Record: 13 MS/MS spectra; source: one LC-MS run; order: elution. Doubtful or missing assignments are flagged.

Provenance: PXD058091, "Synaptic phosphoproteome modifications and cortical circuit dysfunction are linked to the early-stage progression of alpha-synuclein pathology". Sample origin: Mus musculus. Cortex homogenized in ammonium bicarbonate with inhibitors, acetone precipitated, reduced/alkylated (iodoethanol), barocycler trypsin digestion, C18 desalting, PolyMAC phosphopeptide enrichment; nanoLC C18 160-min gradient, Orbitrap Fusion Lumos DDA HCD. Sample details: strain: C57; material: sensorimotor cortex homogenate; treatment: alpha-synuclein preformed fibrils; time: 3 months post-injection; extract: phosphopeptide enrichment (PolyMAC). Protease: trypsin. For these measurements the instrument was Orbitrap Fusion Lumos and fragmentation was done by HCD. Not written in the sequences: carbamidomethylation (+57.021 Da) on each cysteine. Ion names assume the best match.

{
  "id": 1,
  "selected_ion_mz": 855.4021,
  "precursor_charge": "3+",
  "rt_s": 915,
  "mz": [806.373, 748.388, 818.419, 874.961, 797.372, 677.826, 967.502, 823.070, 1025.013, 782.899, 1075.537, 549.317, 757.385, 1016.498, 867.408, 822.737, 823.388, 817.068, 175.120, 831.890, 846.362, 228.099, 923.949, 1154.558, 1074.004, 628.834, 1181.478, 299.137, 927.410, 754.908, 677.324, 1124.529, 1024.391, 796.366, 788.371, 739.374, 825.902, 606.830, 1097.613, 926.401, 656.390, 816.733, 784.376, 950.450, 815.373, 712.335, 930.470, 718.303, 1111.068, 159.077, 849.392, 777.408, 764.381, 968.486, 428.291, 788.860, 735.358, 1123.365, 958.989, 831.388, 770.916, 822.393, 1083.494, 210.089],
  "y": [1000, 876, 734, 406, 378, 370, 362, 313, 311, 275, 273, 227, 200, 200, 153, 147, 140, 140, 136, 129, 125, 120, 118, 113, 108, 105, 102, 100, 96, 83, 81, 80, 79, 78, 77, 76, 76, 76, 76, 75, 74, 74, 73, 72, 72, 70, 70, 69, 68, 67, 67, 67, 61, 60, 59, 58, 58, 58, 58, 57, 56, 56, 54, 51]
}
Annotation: 175.120 is y1 +R; 656.390 is y6; 549.317 is y10++; 606.830 is y11++ +N(deam); 748.388 is y14++ +PGE; 831.890 is y15++ +S(ph); 867.408 is y16++ +A; 923.949 is y17++ +L; 1016.498 is y19++ +GQ; 1074.004 is y20++ +D; 1124.529 is y21++ +T; 159.077 is b2 +AS; 718.303 is b8; 831.388 is b9 +L; 782.899 is y15-H3PO4++; 818.419 is y16-H3PO4++; 874.961 is y17-H3PO4++; 967.502 is y19-H3PO4++; 1025.013 is y20-H3PO4++; 1075.537 is y21-H3PO4++; 1111.068 is y22-H3PO4++; 228.099 is b3-H2O; 299.137 is b4-H2O; 822.737 is p-H3PO4+++; 849.392 is p-H2O+++; 823.070 is p-H3PO4+++ iso1
First choice: ASSATDGQLAS(ph)PGEN(deam)GEVRPGQAKR
Estimated probability: 0.75

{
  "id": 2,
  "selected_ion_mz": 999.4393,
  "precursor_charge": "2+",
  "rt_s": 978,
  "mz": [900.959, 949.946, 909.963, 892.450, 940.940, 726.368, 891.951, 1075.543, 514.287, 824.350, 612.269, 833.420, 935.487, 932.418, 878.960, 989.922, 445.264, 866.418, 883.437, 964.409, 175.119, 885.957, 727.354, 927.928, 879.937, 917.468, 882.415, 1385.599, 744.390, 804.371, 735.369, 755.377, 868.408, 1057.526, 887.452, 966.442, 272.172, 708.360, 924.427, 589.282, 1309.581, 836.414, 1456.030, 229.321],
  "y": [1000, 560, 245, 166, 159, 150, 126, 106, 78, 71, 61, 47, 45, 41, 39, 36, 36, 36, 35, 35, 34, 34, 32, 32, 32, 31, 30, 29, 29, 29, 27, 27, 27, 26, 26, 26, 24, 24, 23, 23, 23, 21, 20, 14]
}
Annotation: 175.119 is y1 +R; 445.264 is y4 +GRG; 612.269 is y5 +S(ph); 824.350 is y7 +PD; 735.369 is b6; 836.414 is b7 +T; 935.487 is b8 +V; 1385.599 is b12; 514.287 is y5-H3PO4; 726.368 is y7-H3PO4; 964.409 is y9-H3PO4; 804.371 is y15-H3PO4++; 868.408 is y16-H3PO4++; 917.468 is b8-H2O; 1075.543 is b10-H3PO4; 949.946 is p-H3PO4++; 989.922 is p-H2O++
First choice: YKNSLETVGT(ph)PDS(ph)GRGR isolated at M+1
Estimated probability: 0.99
Modifications: phosphorylation on T10 and phosphorylation on S13; Molecular formula: C76H127N25O34P2; Protein: Synaptotagmin-7 (Syt7, Q9R0N7); Location: 49-65; Taxon: Mus musculus

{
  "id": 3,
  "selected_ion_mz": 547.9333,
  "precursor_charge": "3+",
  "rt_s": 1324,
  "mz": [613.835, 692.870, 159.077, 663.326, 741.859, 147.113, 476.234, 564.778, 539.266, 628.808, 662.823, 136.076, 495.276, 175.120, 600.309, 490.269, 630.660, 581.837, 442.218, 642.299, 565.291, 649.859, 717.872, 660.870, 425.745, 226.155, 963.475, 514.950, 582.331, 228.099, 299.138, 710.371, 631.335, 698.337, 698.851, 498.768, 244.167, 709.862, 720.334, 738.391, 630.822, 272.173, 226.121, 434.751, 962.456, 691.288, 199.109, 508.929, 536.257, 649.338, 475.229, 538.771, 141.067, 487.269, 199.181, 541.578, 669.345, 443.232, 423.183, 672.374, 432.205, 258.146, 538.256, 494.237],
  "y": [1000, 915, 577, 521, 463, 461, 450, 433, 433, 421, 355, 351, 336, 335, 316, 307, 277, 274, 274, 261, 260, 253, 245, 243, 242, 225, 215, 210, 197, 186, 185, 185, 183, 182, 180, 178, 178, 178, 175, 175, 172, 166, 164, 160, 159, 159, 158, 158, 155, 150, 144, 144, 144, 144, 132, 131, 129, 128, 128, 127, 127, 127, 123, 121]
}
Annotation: 147.113 is y1 +K; 495.276 is y8++; 662.823 is y11++ +PAS(ph); 698.337 is y12++ +A; 741.859 is y13++ +S; 159.077 is b2 +SA; 691.288 is b13++; 613.835 is y11-H3PO4++; 630.822 is y11-CH4SO++; 692.870 is y13-H3PO4++; 709.862 is y13-CH4SO++; 141.067 is b2-H2O; 228.099 is b3-H2O; 299.138 is b4-H2O; 642.299 is b13-H3PO4++; 698.851 is b14-H3PO4++; 663.326 is y11++ iso1
First choice: SASAPAS(ph)PREM(ox)ISLK isolated at M+1
Estimated probability: 0.70
Other contenders: SASAPASPREM(ox)IS(ph)LK isolated at M+1 - 0.10
Localization is not certain.
Protein: Catenin delta-2 (Ctnnd2, O35927); Location: 1092-1106; Taxon: Mus musculus

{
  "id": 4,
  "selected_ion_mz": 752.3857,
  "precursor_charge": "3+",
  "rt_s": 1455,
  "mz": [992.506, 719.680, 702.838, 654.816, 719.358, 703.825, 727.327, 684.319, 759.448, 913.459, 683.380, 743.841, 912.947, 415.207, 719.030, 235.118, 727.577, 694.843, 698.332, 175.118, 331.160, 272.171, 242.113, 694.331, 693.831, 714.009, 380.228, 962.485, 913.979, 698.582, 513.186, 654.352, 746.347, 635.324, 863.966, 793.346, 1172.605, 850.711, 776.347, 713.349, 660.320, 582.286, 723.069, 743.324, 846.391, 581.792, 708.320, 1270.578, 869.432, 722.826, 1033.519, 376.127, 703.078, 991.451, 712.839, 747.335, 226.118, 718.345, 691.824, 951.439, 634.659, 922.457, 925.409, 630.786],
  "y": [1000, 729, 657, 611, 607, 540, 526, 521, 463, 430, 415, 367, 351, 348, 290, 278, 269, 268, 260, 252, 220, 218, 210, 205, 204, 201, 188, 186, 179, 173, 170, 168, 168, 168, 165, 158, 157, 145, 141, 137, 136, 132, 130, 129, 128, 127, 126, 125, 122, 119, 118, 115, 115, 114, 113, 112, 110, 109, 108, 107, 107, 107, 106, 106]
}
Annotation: 175.118 is y1 +R; 272.171 is y2 +P; 759.448 is y7; 380.228 is y7++; 869.432 is y14++; 912.947 is y15++ +S; 962.485 is y16++ +V; 1033.519 is y18++ +AA; 331.160 is b4; 922.457 is y8-H2O; 863.966 is y15-H3PO4++; 242.113 is b3-H2O
First choice: STAAVSYTNYKKT(ph)PPPVPPR isolated at M+1
Estimated probability: 0.40
Other contenders: STAAVSYTNY(ph)KKTPPPVPPR isolated at M+1 - 0.25; STAAVSY(ph)TNYKKTPPPVPPR isolated at M+1 - 0.20
Localization is not certain.
Protein: Disks large-associated protein 2 (Dlgap2, Q8BJ42); Location: 604-623; Taxon: Mus musculus

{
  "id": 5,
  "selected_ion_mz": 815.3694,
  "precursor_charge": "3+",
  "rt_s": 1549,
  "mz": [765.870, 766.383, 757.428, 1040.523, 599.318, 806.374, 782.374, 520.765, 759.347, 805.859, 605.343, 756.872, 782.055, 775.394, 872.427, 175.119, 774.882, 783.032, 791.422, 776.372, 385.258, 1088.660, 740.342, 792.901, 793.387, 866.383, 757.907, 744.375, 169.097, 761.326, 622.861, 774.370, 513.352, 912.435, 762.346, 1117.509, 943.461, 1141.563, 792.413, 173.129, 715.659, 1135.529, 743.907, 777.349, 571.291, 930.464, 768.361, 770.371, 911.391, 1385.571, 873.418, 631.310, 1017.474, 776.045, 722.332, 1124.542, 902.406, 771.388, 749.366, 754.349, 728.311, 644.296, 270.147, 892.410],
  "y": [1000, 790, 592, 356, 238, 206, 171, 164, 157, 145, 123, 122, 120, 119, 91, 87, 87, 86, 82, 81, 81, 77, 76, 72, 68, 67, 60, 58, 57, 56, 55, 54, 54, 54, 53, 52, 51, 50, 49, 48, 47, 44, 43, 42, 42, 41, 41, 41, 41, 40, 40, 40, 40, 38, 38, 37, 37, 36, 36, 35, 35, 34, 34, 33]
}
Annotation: 175.119 is y1 +R; 599.318 is y5; 759.347 is y6 +C; 872.427 is y7 +L; 943.461 is y8 +A; 1040.523 is y9 +P; 520.765 is y9++; 1141.563 is y10 +T; 571.291 is y10++; 1124.542 is y10-NH3; 1385.571 is b13-H2O; 782.374 is p-H3PO4+++; 270.147 is internal TPA
First choice: SSPVNNHSS(ph)PSQTPALCPPETR isolated at M+1
Estimated probability: 0.40
Other contenders: SS(ph)PVNNHSSPSQTPALCPPETR isolated at M+1 - 0.15; S(ph)SPVNNHSSPSQTPALCPPETR isolated at M+1 - 0.15; SSPVNNHS(ph)SPSQTPALCPPETR isolated at M+1 - 0.10
Localization is not certain.
Protein: Centrosomal protein of 170 kDa (Cep170, Q6A065); Location: 1521-1542; Taxon: Mus musculus

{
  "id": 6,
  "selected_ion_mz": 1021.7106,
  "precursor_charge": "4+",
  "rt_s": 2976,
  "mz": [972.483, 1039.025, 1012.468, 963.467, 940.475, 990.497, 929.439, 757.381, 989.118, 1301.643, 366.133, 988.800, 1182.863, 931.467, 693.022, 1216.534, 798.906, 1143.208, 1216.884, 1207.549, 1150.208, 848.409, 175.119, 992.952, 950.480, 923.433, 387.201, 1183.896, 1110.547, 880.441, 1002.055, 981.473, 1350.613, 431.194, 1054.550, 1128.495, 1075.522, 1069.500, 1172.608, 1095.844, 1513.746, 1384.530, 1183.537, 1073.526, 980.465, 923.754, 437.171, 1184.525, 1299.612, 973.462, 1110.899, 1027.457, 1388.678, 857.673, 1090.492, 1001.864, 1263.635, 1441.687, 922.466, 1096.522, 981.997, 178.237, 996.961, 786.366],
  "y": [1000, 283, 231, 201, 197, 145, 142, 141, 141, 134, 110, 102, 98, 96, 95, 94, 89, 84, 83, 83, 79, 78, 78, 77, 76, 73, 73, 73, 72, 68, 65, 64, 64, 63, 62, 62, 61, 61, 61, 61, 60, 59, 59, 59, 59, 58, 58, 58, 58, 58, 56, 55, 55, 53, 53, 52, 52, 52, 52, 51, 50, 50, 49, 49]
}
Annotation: 175.119 is y1 +R; 1054.550 is y9; 990.497 is y18++; 1039.025 is y19++ +P; 693.022 is y19+++; 1350.613 is y25++; 366.133 is b3 +SDY; 437.171 is b4 +A; 981.997 is y18-NH3++; 1073.526 is y20-H3PO4++; 1301.643 is y25-H3PO4++
First choice: SDYATYSNSNHAAPSSNAS(ph)PPEGFASHSLQTSDVVIHR isolated at M+2
Estimated probability: 0.35
Other contenders: SDYATYSNSN(deam)HAAPSSNAS(ph)PPEGFASHSLQTSDVVIHR isolated at M+1 - 0.10; SDYATYSN(deam)SNHAAPSSNAS(ph)PPEGFASHSLQTSDVVIHR isolated at M+1 - 0.05
The 1 Da shift has two readings: isotope or deamidation.

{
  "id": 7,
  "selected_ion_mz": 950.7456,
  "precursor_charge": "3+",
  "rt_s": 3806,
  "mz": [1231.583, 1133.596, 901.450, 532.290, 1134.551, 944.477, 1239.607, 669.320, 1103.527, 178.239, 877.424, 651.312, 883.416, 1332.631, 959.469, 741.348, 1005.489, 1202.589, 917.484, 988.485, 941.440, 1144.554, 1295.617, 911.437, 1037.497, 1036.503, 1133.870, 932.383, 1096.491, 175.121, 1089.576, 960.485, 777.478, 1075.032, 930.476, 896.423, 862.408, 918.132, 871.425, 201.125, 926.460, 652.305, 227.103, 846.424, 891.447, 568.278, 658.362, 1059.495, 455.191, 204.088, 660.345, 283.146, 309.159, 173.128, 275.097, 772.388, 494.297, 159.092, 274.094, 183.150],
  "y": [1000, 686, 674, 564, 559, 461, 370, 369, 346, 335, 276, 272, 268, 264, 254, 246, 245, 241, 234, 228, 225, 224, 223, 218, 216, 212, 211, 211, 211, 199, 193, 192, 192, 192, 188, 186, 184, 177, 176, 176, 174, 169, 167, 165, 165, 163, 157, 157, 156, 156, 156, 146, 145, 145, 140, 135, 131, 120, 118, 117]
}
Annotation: 175.121 is y1 +R; 532.290 is y4 +PPY; 660.345 is y5 +Q; 901.450 is y8 +PGS; 988.485 is y9 +S; 1103.527 is y10 +D; 1202.589 is y11 +V; 201.125 is b2 +TV; 741.348 is b8-H3PO4; 173.128 is a2
First choice: TVS(ph)VEGDAPGSDLS(ph)TAVDSPGSQPPYR isolated at M+1
Estimated probability: 0.40
Other contenders: TVS(ph)VEGDAPGS(ph)DLSTAVDSPGSQPPYR isolated at M+1 - 0.15; TVS(ph)VEGDAPGSDLST(ph)AVDSPGSQPPYR isolated at M+1 - 0.15
Localization is not certain.

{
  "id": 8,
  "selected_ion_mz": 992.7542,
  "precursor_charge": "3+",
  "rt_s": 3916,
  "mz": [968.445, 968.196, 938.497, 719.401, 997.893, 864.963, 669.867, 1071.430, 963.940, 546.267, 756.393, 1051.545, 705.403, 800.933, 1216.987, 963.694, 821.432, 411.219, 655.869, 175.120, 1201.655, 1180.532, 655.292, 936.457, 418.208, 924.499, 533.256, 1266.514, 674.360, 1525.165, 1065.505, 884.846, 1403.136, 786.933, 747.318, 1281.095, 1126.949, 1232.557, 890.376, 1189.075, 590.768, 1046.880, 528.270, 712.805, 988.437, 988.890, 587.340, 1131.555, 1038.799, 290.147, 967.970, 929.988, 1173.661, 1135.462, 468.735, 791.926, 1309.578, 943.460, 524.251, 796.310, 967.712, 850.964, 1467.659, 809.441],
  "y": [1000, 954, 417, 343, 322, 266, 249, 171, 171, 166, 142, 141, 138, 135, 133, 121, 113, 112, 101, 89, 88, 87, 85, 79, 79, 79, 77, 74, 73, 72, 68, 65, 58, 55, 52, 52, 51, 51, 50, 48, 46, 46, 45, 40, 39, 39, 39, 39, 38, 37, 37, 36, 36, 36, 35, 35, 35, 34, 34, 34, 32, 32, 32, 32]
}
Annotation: 175.120 is y1 +R; 290.147 is y2 +D; 1266.514 is y9; 1216.987 is y19++
First choice: LSDGGLLLSYDGSS(ph)YTTY(ph)M(ox)KEEVDR isolated at M+1
Estimated probability: 0.10
Other contenders: LSDGGLLLS(ph)YDGSSYTTY(ph)M(ox)KEEVDR isolated at M+1 - 0.10; LSDGGLLLSYDGSSYT(ph)TY(ph)M(ox)KEEVDR isolated at M+1 - 0.05; LSDGGLLLSYDGS(ph)SYTTY(ph)M(ox)KEEVDR isolated at M+1 - 0.05
Localization is not certain.

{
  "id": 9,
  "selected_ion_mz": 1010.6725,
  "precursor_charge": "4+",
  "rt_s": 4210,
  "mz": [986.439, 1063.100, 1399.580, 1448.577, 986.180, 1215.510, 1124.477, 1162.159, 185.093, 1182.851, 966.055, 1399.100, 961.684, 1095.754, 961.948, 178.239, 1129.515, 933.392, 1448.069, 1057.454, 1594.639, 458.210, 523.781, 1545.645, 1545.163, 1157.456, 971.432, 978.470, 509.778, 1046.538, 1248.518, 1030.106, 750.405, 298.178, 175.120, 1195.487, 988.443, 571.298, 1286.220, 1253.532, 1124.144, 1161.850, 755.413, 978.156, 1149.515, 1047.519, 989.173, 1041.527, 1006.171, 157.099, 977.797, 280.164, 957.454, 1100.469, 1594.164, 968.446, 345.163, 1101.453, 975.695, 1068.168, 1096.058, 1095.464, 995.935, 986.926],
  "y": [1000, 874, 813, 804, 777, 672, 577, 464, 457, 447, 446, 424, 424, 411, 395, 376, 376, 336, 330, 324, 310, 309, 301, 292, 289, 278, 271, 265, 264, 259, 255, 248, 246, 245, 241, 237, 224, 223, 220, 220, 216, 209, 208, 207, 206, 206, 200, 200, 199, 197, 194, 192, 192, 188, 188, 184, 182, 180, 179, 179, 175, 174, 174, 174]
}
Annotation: 175.120 is y1 +R; 185.093 is b2 +SP; 298.178 is b3 +L; 458.210 is b4 +C; 571.298 is b5 +L; 755.413 is b7 +AL; 1046.538 is b10 +PGH; 523.781 is b10++; 1041.527 is b20++; 1448.069 is y25-H3PO4++; 280.164 is b3-H2O; 157.099 is a2; 1006.171 is p-NH3++++; 1448.577 is y25-H3PO4++ iso1
First choice: SPLCLALPGHPGALEGRPEEDEDTEDS(ph)EES(ph)DEELR isolated at M+1
Estimated probability: 0.45
Other contenders: SPLCLALPGHPGALEGRPEEDEDT(ph)EDSEES(ph)DEELR isolated at M+1 - 0.10; SPLCLALPGHPGALEGRPEEDEDT(ph)EDS(ph)EESDEELR isolated at M+1 - 0.05
Localization is not certain.

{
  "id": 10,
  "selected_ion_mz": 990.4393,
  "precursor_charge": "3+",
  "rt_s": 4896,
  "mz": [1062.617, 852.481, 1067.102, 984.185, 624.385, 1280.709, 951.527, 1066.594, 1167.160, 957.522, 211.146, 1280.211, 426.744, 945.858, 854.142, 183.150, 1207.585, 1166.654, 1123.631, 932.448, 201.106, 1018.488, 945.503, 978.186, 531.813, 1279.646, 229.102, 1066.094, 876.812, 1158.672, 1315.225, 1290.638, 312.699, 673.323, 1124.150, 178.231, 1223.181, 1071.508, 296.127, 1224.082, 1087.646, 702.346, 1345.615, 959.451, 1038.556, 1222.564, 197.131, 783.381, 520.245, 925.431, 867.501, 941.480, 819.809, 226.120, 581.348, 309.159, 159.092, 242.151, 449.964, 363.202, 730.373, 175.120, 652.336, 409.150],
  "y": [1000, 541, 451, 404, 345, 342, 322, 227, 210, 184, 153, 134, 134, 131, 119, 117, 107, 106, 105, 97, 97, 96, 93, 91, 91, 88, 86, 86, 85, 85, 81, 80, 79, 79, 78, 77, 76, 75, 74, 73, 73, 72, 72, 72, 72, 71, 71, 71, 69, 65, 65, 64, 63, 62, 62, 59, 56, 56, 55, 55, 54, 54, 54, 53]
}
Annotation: 175.120 is y1 +R; 624.385 is y6; 312.699 is y6++; 852.481 is y8 +PM; 426.744 is y8++; 1062.617 is y10 +PL; 531.813 is y10++; 581.348 is y11++ +V; 159.092 is imm(W)
First choice: GSWDS(ph)QQDGSGYESDGAVPLPMPGPVVR isolated at M+1
Estimated probability: 0.20
Other contenders: GS(ph)WDSQQDGSGYESDGAVPLPMPGPVVR isolated at M+1 - 0.15; GSWDSQQDGSGYES(ph)DGAVPLPMPGPVVR isolated at M+1 - 0.10; GSWDSQQDGSGY(ph)ESDGAVPLPMPGPVVR isolated at M+1 - 0.10
Localization is not certain.

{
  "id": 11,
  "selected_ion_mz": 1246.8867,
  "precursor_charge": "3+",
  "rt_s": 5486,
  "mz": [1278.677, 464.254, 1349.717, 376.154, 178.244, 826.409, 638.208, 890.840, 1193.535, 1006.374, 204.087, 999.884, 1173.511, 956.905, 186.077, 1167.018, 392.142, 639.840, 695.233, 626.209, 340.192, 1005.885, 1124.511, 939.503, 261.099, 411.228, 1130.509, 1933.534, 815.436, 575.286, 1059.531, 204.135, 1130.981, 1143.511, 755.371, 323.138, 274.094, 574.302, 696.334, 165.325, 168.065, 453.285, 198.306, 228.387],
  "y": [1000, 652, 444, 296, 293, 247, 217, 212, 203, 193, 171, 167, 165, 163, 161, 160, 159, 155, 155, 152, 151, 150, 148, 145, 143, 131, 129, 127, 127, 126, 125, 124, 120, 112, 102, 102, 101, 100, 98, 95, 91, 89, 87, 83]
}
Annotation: 204.135 is y2 +GK; 464.254 is y4 +PY; 755.371 is y6 +YQ; 826.409 is y7 +A; 939.503 is y8 +I; 1278.677 is y11 +PEI; 639.840 is y11++; 1349.717 is y12 +A; 575.286 is y5-NH3; 376.154 is internal PDY; 411.228 is internal IAPE
First choice: EHM(ox)MDGVT(ph)TRTFCGT(ph)PDYIAPEIIAYQPYGK isolated at M+1
Estimated probability: 0.10
Other contenders: EHM(ox)MDGVTTRT(ph)FCGT(ph)PDYIAPEIIAYQPYGK isolated at M+1 - 0.10; EHM(ox)MDGVTT(ph)RTFCGT(ph)PDYIAPEIIAYQPYGK isolated at M+1 - 0.10; EHM(ox)MDGVTTRTFCGT(ph)PDY(ph)IAPEIIAYQPYGK isolated at M+1 - 0.05
Localization is not certain.

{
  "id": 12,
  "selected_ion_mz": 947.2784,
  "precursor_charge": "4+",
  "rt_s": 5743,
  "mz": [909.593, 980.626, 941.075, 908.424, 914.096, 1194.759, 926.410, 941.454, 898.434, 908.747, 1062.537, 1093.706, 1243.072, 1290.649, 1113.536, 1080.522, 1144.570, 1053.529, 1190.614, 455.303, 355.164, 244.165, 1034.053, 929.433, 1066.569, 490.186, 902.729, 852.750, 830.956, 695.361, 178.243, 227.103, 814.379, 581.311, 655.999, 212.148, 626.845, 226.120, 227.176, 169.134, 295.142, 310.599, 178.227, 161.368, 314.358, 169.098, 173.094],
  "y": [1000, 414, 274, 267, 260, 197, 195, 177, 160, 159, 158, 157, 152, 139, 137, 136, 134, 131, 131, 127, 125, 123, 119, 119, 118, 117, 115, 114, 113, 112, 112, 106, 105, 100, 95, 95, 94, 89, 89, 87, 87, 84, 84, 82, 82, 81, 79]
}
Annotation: 909.593 is y8; 455.303 is y8++; 980.626 is y9 +A; 1093.706 is y10 +L; 1194.759 is y11 +T; 1290.649 is b12; 695.361 is b13++ +V; 655.999 is b19+++; 1062.537 is b21++ +TG; 1053.529 is b31+++; 1144.570 is b11-H2O; 1190.614 is b24-H3PO4++; 226.120 is internal APG; 355.164 is internal PEQ
First choice: TGS(ph)LGKKPEIAQVIASYAATGPEQLTLAPGQLILIR isolated at M+1
Estimated probability: 0.55
Other contenders: T(ph)GSLGKKPEIAQVIASYAATGPEQLTLAPGQLILIR isolated at M+1 - 0.30
Localization is not certain.
Protein: Intersectin-1 (Itsn1, Q9Z0R4); Location: 1062-1097; Taxon: Mus musculus

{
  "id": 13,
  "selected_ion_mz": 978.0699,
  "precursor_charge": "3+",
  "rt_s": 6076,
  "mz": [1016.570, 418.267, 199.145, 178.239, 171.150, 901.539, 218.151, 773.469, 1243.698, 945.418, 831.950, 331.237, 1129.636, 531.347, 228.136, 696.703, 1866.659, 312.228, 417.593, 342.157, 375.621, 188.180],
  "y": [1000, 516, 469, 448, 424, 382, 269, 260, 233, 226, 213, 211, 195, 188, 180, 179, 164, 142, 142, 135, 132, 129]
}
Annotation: 218.151 is y2 +AK; 331.237 is y3 +L; 418.267 is y4 +S; 531.347 is y5 +L; 773.469 is y7 +EL; 901.539 is y8 +Q; 1016.570 is y9 +D; 1129.636 is y10 +L; 1243.698 is y11 +N; 199.145 is b2 +VV; 312.228 is b3 +I; 171.150 is a2; 945.418 is p-H3PO4+++; 228.136 is internal NL
First choice: VVIDS(ph)DTEDS(ph)GS(ph)DENLDQELLSLAK
Estimated probability: 0.30
Other contenders: VVIDSDT(ph)EDS(ph)GS(ph)DENLDQELLSLAK - 0.20; VVIDS(ph)DT(ph)EDS(ph)GSDENLDQELLSLAK - 0.15; VVIDS(ph)DT(ph)EDSGS(ph)DENLDQELLSLAK - 0.15
Localization is not certain.
Protein: RNA polymerase-associated protein RTF1 homolog (Rtf1, A2AQ19); Location: 54-78; Taxon: Mus musculus